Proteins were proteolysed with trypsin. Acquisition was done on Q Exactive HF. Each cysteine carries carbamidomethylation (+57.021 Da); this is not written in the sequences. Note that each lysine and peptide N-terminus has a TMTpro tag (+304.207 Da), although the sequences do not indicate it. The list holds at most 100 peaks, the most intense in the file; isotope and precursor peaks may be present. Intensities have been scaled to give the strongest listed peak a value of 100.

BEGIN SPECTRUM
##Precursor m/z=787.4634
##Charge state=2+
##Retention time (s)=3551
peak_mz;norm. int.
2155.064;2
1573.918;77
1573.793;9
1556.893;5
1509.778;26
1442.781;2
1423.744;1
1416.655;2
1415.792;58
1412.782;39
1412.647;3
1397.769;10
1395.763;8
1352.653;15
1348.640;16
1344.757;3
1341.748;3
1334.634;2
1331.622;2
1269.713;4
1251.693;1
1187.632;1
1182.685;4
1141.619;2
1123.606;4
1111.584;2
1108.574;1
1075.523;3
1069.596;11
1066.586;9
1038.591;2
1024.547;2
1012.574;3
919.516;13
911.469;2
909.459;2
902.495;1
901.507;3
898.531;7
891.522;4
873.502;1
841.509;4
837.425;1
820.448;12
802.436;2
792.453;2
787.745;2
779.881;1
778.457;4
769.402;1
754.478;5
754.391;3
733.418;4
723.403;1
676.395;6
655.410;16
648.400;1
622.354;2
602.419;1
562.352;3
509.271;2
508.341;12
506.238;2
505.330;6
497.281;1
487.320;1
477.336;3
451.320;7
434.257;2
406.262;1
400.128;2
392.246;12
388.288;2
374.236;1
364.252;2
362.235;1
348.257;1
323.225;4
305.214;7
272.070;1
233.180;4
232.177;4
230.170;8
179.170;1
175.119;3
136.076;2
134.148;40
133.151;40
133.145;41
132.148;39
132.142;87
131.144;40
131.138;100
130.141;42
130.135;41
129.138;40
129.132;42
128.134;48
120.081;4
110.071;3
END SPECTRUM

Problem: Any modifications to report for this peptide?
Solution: No reportable modification.

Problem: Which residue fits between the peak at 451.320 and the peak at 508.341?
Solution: Taking the difference yields 57.021, in agreement with glycine (G), residue mass 57.021.

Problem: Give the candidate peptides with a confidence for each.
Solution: SIGNGSVFGK (high, 99%)

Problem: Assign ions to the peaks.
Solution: imm(F) (120.08); reporter (128.13); reporter (129.13); reporter (129.14); reporter (130.14); reporter (130.14); reporter (131.14); reporter (131.14); reporter (132.14); reporter (132.15); reporter (133.15); reporter (133.15); reporter (134.15); tag ion (305.21); a1 (364.25); b1 (392.25); y1 (451.32); a2 (477.34); b2-H2O (487.32); b2 (505.33); y2 (508.34); b3 (562.35); a4 (648.40); y3 (655.41); b4 (676.40); b5 (733.42); y4 (754.48); precursor-H2O 2+ (778.46); a6 (792.45); b6-H2O (802.44); b6 (820.45); y5 (841.51); a7 (891.52); y6 (898.53); b7-H2O (901.51); b7-NH3 (902.50); b7 (919.52); y7 (1012.57); a8 (1038.59); b8 (1066.59); y8 (1069.60); b9 (1123.61); y9 (1182.69); precursor (1573.92)

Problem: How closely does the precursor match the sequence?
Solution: theoretical_mz=787.4633; error=+0.1 ppm.